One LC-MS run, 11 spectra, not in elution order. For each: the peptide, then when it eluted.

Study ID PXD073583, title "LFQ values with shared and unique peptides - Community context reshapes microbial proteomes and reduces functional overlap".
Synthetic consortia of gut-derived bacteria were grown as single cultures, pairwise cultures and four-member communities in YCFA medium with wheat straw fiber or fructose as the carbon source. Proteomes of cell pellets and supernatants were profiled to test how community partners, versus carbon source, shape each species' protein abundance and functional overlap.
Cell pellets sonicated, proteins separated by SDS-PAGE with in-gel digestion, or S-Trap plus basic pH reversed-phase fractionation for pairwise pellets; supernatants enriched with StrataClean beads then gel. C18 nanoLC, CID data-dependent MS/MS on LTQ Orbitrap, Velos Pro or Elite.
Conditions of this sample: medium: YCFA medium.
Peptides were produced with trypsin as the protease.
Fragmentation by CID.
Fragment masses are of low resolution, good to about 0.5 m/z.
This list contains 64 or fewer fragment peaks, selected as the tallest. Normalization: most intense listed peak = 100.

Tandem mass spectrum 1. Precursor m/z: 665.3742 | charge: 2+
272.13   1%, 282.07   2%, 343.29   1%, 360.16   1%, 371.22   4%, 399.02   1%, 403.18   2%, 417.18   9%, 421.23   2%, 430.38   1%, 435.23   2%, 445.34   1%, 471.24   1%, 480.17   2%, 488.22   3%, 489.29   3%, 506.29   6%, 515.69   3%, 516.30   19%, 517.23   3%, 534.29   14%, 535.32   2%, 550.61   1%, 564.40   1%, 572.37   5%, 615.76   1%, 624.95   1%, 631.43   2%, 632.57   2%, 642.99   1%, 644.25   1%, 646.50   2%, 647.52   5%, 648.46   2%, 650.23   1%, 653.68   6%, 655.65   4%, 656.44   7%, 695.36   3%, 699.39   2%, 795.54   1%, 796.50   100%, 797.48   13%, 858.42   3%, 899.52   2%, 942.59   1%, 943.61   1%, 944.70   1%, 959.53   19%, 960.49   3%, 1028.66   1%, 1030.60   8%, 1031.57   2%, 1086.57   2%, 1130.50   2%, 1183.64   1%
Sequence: VSIAYPPLENVK
P(correct): 99%
Matched peaks: 489.29 y4, 796.50 y7, 959.53 y8, 1030.60 y9, 572.37 y10^2+, 371.22 b4, 534.29 b5, 282.07 b3-H2O, 516.30 b5-H2O, 506.29 a5, 656.44 precursor-H2O^2+, 517.23 b5-H2O iso1, 535.32 b5 iso1, 797.48 y7 iso1, 960.49 y8 iso1, 1031.57 y9 iso1
Retention time: 50.8 min

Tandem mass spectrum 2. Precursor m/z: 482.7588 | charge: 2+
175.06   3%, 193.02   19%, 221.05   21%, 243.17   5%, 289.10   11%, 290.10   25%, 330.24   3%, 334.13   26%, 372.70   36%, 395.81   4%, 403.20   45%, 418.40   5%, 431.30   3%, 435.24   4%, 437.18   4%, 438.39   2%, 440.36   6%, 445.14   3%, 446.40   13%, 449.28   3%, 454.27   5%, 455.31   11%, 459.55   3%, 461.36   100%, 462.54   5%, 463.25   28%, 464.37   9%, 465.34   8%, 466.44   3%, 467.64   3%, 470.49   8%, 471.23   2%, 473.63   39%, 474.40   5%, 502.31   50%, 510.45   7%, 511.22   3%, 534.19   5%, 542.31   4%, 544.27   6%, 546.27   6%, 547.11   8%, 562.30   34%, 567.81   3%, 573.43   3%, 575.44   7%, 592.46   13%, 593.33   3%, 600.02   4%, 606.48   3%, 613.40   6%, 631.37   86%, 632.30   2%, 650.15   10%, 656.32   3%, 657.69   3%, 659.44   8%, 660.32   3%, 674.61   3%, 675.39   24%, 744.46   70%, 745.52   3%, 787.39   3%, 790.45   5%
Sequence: GYLEVLDR
P(correct): 99%
Matched peaks: 175.06 y1, 290.10 y2, 403.20 y3, 502.31 y4, 631.37 y5, 744.46 y6, 372.70 y6^2+, 221.05 b2, 334.13 b3, 463.25 b4, 562.30 b5, 675.39 b6, 790.45 b7, 613.40 y5-H2O, 544.27 b5-H2O, 193.02 a2, 435.24 a4, 473.63 precursor-H2O^2+, 464.37 b4 iso1, 632.30 y5 iso1, 745.52 y6 iso1
Retention time: 52.5 min

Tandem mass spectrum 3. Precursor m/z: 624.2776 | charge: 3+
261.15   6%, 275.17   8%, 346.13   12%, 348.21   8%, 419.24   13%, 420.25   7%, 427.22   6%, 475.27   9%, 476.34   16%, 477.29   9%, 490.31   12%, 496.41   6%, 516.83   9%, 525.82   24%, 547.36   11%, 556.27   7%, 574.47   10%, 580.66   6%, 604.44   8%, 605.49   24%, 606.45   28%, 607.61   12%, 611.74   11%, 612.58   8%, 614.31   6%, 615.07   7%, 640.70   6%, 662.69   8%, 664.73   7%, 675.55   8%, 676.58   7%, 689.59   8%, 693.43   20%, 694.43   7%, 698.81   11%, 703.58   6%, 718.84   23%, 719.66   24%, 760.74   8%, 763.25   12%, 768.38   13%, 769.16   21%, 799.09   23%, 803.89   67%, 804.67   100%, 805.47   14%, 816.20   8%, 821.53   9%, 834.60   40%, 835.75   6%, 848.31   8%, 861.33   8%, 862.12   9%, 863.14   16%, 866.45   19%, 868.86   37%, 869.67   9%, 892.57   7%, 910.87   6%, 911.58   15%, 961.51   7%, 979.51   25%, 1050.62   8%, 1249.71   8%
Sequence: EEWEEYIAQAFEAAGQ
P(correct): 99%
Matched peaks: 275.17 y3, 346.13 y4, 475.27 y5, 693.43 y7, 821.53 y8, 892.57 y9, 574.47 b4, 703.58 b5, 866.45 b6, 979.51 b7, 1050.62 b8, 525.82 b8^2+, 1249.71 b10, 698.81 b11^2+, 799.09 b13^2+, 834.60 b14^2+, 863.14 b15^2+, 604.44 y6-H2O, 427.22 b3-H2O, 556.27 b4-H2O, 848.31 b6-H2O, 961.51 b7-H2O, 516.83 b8-H2O^2+, 694.43 y7 iso1
Retention time: 80.7 min

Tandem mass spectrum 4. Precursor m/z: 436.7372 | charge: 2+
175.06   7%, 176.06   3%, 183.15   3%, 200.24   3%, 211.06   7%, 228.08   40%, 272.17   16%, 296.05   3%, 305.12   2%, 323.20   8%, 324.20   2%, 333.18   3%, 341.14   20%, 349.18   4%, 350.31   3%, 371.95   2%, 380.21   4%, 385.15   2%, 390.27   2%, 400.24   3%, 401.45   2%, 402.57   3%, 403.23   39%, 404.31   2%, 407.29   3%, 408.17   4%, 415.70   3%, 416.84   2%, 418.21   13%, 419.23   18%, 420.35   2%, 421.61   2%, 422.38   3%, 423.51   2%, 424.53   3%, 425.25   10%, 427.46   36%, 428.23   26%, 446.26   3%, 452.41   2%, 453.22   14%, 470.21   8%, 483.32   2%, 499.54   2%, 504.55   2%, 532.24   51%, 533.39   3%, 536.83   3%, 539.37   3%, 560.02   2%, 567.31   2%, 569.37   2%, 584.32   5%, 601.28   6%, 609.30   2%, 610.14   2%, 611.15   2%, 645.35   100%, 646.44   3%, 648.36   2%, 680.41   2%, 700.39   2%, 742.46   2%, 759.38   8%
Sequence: LNLEMPR
P(correct): 99%
Matched peaks: 175.06 y1, 272.17 y2, 403.23 y3, 532.24 y4, 645.35 y5, 759.38 y6, 380.21 y6^2+, 228.08 b2, 341.14 b3, 470.21 b4, 601.28 b5, 211.06 b2-NH3, 453.22 b4-NH3, 584.32 b5-NH3, 680.41 b6-H2O, 427.46 precursor-H2O^2+, 404.31 y3 iso1, 533.39 y4 iso1, 646.44 y5 iso1
Retention time: 42.1 min

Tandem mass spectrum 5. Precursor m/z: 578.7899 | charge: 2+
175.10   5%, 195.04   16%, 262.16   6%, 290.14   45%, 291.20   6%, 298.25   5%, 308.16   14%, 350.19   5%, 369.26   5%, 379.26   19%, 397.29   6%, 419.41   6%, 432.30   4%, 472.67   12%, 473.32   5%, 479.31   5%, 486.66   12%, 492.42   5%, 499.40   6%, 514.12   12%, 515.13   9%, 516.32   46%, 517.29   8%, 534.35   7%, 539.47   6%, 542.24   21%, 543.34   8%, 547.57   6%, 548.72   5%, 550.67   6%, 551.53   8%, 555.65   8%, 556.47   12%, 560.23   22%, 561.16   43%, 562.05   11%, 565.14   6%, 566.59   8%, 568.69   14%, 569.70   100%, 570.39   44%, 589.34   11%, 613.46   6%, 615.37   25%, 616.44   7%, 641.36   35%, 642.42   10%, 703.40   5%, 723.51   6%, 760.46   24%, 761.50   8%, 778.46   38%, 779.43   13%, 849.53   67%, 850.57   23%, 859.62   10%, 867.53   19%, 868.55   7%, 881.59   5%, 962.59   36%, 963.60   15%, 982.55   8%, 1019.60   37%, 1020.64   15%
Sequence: HGLAYVPEDR
P(correct): 99%
Matched peaks: 175.10 y1, 290.14 y2, 516.32 y4, 615.37 y5, 778.46 y6, 849.53 y7, 962.59 y8, 1019.60 y9, 195.04 b2, 308.16 b3, 379.26 b4, 542.24 b5, 641.36 b6, 867.53 b8, 982.55 b9, 760.46 y6-H2O, 613.46 a6, 569.70 precursor-H2O^2+, 517.29 y4 iso1, 543.34 b5 iso1, 616.44 y5 iso1, 642.42 b6 iso1, 779.43 y6 iso1, 850.57 y7 iso1, 868.55 b8 iso1, 963.60 y8 iso1, 1020.64 y9 iso1
Retention time: 31.4 min

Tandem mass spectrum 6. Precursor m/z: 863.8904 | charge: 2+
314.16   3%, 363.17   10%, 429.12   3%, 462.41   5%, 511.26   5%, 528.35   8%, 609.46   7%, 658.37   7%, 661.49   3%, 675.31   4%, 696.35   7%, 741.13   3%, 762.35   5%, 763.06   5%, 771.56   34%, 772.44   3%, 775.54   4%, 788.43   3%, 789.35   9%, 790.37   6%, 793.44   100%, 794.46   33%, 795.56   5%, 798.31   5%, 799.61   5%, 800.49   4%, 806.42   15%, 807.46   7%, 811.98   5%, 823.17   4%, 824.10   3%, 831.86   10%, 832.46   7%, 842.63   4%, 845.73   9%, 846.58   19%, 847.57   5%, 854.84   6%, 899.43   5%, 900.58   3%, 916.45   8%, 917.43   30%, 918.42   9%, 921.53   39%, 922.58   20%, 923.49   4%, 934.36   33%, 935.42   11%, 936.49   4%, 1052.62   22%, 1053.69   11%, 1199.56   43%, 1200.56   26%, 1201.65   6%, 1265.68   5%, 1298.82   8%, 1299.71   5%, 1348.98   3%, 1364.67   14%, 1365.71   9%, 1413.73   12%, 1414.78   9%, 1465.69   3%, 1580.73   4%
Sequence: NAQDVM[Oxidation]MGAPSFVTDK
P(correct): 99%
Matched peaks: 363.17 y3, 462.41 y4, 609.46 y5, 696.35 y6, 793.44 y7, 921.53 y9, 1052.62 y10, 1199.56 y11, 1298.82 y12, 1413.73 y13, 771.56 y14^2+, 314.16 b3, 429.12 b4, 528.35 b5, 675.31 b6, 806.42 b7, 934.36 b9, 1265.68 b12, 1364.67 b13, 1465.69 b14, 1580.73 b15, 775.54 y7-H2O, 846.58 y8-H2O, 511.26 b5-NH3, 658.37 b6-NH3, 788.43 b7-H2O, 789.35 b7-NH3, 916.45 b9-H2O, 917.43 b9-NH3, 794.46 y7 iso1, 807.46 b7 iso1, 918.42 b9-NH3 iso1, 922.58 y9 iso1, 935.42 b9 iso1, 1053.69 y10 iso1, 1200.56 y11 iso1, 1299.71 y12 iso1, 1365.71 b13 iso1, 1414.78 y13 iso1
Retention time: 48.5 min

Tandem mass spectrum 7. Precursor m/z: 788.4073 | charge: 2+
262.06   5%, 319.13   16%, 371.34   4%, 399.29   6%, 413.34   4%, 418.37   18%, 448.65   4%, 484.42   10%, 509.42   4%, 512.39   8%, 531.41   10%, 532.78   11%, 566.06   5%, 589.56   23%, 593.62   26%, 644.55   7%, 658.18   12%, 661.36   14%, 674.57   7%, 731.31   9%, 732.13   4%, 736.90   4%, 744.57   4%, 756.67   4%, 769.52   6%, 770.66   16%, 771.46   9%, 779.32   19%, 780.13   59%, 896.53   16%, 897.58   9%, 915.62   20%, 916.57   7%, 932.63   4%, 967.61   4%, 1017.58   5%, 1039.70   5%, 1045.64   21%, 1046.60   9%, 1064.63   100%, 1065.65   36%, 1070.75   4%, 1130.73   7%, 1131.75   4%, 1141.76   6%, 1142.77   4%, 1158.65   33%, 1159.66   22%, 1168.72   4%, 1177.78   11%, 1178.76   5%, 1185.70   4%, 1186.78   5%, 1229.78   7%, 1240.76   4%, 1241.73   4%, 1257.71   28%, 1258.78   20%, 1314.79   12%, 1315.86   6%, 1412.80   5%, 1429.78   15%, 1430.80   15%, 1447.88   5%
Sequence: NFEGGRPSSIIVGDK
P(correct): 99%
Matched peaks: 319.13 y3, 418.37 y4, 531.41 y5, 644.55 y6, 915.62 y9, 1185.70 y12, 593.62 y12^2+, 661.36 b6, 932.63 b9, 1045.64 b10, 1158.65 b11, 1257.71 b12, 1429.78 b14, 1168.72 y12-NH3, 1141.76 b11-NH3, 1240.76 b12-NH3, 1412.80 b14-NH3, 1017.58 a10, 1130.73 a11, 1229.78 a12, 658.18 y13^2+ or b13^2+, 1314.79 y13 or b13, 779.32 precursor-H2O^2+, 916.57 y9 iso1, 1046.60 b10 iso1, 1142.77 b11-NH3 iso1, 1159.66 b11 iso1, 1258.78 b12 iso1, 1430.80 b14 iso1
Retention time: 39.0 min

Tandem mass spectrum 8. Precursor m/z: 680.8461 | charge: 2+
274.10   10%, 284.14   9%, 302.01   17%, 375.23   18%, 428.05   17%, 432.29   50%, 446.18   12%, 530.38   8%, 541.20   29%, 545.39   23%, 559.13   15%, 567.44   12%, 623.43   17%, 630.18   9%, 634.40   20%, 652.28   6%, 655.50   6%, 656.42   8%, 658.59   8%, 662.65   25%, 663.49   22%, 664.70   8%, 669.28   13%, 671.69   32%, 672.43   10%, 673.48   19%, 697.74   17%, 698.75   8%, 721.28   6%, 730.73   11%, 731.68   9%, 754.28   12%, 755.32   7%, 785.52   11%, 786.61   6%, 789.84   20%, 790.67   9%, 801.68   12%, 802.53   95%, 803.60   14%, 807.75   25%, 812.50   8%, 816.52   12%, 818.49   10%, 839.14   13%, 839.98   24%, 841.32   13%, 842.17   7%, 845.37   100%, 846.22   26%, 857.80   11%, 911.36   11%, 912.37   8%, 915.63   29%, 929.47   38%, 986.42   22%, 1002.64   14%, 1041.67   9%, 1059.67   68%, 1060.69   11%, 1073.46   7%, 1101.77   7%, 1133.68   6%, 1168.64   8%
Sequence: DWGSIEQLGSIR
P(correct): 99%
Matched peaks: 375.23 y3, 432.29 y4, 545.39 y5, 673.48 y6, 802.53 y7, 915.63 y8, 1002.64 y9, 1059.67 y10, 530.38 y10^2+, 623.43 y11^2+, 302.01 b2, 446.18 b4, 559.13 b5, 816.52 b7, 929.47 b8, 986.42 b9, 1073.46 b10, 655.50 y6-H2O, 656.42 y6-NH3, 785.52 y7-NH3, 1041.67 y10-H2O, 284.14 b2-H2O, 428.05 b4-H2O, 541.20 b5-H2O, 911.36 b8-H2O, 1168.64 b11-H2O, 274.10 a2, 671.69 precursor-H2O^2+, 786.61 y7-NH3 iso1, 803.60 y7 iso1, 1060.69 y10 iso1
Retention time: 68.6 min

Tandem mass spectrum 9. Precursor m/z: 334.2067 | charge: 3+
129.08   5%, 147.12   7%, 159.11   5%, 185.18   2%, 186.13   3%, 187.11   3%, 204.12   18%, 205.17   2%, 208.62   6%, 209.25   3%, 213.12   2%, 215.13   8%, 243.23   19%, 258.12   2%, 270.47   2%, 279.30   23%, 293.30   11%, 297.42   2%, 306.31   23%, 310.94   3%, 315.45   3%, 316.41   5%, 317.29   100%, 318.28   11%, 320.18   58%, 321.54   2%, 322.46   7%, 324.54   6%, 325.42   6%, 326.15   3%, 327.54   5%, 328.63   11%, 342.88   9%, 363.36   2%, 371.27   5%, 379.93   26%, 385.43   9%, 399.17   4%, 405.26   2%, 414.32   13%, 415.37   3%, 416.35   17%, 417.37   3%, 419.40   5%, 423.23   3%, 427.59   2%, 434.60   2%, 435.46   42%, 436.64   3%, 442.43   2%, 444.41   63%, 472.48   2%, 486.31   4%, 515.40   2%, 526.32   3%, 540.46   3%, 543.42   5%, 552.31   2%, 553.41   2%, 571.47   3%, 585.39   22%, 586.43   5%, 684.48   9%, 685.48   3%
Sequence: IEKDVVIGK
P(correct): 99%
Matched peaks: 147.12 y1, 204.12 y2, 317.29 y3, 416.35 y4, 515.40 y5, 379.93 y7^2+, 444.41 y8^2+, 243.23 b2, 371.27 b3, 486.31 b4, 585.39 b5, 293.30 b5^2+, 684.48 b6, 342.88 b6^2+, 187.11 y2-NH3, 435.46 y8-H2O^2+, 215.13 a2, 328.63 precursor-H2O^3+, 417.37 y4 iso1, 586.43 b5 iso1, 685.48 b6 iso1
Retention time: 23.3 min

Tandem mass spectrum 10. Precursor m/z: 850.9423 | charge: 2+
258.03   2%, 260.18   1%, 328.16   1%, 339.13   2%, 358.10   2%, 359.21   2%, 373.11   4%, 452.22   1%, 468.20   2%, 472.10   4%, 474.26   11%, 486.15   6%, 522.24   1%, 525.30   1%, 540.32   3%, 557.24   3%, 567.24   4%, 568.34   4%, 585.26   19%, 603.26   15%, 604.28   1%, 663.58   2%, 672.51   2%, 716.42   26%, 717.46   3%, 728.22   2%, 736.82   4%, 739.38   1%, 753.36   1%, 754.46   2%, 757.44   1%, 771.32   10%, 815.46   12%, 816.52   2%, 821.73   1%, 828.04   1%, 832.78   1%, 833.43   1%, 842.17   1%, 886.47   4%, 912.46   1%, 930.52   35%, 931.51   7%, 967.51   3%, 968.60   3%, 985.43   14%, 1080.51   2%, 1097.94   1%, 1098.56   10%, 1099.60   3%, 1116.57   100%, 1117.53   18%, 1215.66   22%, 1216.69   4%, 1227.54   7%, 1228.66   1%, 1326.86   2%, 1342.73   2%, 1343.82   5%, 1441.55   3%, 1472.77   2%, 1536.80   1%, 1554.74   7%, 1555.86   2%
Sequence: LDEQVWDVLEDVIK
P(correct): 99%
Matched peaks: 260.18 y2, 474.26 y4, 603.26 y5, 716.42 y6, 815.46 y7, 930.52 y8, 1116.57 y9, 1215.66 y10, 1343.82 y11, 672.51 y11^2+, 736.82 y12^2+, 358.10 b3, 486.15 b4, 585.26 b5, 771.32 b6, 886.47 b7, 985.43 b8, 1098.56 b9, 1227.54 b10, 1441.55 b12, 1554.74 b13, 567.24 b5-H2O, 568.34 b5-NH3, 967.51 b8-H2O, 557.24 a5, 604.28 y5 iso1, 717.46 y6 iso1, 816.52 y7 iso1, 931.51 y8 iso1, 1117.53 y9 iso1, 1216.69 y10 iso1, 1228.66 b10 iso1, 1555.86 b13 iso1
Retention time: 79.5 min

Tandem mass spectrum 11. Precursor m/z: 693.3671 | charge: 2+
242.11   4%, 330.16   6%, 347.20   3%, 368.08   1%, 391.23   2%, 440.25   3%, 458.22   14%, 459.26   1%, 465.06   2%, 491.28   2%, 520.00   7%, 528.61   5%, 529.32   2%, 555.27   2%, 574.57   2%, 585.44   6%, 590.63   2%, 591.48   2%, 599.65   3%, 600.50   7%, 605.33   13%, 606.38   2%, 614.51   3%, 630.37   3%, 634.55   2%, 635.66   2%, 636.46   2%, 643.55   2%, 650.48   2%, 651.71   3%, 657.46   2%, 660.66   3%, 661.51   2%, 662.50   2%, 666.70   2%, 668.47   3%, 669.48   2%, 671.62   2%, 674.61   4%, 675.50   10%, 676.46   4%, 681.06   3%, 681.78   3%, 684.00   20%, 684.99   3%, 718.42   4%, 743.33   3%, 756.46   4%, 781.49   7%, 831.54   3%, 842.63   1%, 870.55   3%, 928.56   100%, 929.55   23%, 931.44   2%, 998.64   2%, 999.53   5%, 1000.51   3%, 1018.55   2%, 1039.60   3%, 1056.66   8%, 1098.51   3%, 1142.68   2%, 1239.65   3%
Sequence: TDIQPLINDGATK
P(correct): 99%
Matched peaks: 491.28 y5, 605.33 y6, 718.42 y7, 831.54 y8, 928.56 y9, 1056.66 y10, 585.44 y11^2+, 330.16 b3, 458.22 b4, 555.27 b5, 668.47 b6, 781.49 b7, 1239.65 b12, 440.25 b4-H2O, 650.48 b6-H2O, 684.00 precursor-H2O^2+, 459.26 b4 iso1, 606.38 y6 iso1, 929.55 y9 iso1
Retention time: 43.6 min